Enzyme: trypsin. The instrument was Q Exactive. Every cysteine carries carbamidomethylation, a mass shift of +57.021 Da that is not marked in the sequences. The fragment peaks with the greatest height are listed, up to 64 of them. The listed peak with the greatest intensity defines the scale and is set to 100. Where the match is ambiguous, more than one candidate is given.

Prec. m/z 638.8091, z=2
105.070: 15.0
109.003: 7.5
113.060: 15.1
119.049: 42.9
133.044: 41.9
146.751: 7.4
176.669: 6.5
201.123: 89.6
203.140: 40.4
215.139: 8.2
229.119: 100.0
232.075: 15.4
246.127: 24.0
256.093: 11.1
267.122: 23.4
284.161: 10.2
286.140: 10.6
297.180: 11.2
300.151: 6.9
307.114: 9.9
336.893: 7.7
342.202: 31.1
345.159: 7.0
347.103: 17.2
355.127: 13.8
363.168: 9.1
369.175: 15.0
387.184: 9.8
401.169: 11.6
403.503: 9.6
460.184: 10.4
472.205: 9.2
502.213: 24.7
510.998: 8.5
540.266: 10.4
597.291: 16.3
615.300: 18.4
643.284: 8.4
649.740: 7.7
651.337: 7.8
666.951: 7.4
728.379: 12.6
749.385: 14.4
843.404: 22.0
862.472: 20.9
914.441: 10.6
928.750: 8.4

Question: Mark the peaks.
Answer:
ion	m/z
C(cam) immonium	133.044
a2+	201.123
y2+	203.140
IT internal	215.139
b2+	229.119
AC internal	232.075
DGL internal	286.140
b3+	342.202
y3-H2O+	345.159
DAC internal	347.103
y3+	363.168
ITDG internal	387.184
LDAC internal	460.184
b5-H2O+	540.266
b6-H2O+	597.291
b6+	615.300
b7+	728.379
b8+	843.404
b9+	914.441

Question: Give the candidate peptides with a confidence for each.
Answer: DLITDGLDACLA
Probability correct: 0.99

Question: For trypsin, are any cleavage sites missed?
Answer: There are none.

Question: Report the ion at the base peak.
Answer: m/z 229.119 is assigned as b2+, that is, the first 2 residues (DL), charge 1+.

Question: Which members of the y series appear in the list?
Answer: y2 and y3.